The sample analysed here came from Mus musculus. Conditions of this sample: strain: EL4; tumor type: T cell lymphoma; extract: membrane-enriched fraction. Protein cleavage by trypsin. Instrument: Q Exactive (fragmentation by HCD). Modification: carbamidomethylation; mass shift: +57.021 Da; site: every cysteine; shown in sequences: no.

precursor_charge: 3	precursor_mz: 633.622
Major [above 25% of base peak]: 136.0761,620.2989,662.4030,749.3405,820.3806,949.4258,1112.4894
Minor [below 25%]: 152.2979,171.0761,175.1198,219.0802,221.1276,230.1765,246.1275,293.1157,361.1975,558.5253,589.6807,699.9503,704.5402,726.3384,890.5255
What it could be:
1. EGDVLCIYEAEMQWR: 0.99
PTMs: only the fixed ones
Formula: C82H123N21O27S2
Calculated monoisotopic mass: 1897.8339 Da
Bond coverage: 7 of 14
Protein: NADH dehydrogenase [ubiquinone] 1 beta subcomplex subunit 10 (Ndufb10, Q9DCS9)
Precursor neutral mass: 1897.844 Da
Residues the ladder does not order: E1-I7, M12-Q13
Peak labels: 136.0761 immonium Y, 175.1198 y1, 293.1157 internal-YE, 361.1975 y2, 620.2989 y4, 749.3405 y5, 820.3806 y6, 949.4258 y7, 1112.4894 y8